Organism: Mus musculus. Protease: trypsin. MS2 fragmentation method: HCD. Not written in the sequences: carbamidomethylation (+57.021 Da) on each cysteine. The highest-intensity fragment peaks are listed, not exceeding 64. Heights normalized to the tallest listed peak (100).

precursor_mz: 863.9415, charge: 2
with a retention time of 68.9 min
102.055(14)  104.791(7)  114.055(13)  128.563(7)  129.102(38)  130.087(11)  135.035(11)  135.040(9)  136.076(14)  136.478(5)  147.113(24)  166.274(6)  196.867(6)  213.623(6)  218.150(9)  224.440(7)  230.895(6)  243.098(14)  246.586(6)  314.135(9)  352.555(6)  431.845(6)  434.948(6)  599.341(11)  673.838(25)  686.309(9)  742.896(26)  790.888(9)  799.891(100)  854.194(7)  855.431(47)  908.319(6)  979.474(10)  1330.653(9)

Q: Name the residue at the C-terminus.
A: The residue is lysine (K).

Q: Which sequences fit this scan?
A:
#1 (+42.01)-AEASERLYRVEYAK | 99%

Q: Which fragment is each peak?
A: 855.431 (parent-NH3++) | 129.102 (y1-H2O) | 742.896 (y12++) | 673.838 (b11++) | 147.113 (y1) | 102.055 (immonium E) | 136.076 (immonium Y) | 243.098 (b2) | 114.055 (b1) | 130.087 (y1-NH3) | 599.341 (y9++) | 218.150 (y2) | 314.135 (b3) | 790.888 (b13++) | 686.309 (b6)

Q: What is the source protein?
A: Poly [ADP-ribose] polymerase (Parp1, Q921K2), residues 2 to 15.

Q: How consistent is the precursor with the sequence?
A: The error is -0.1 ppm, given a calculated m/z of 863.9416.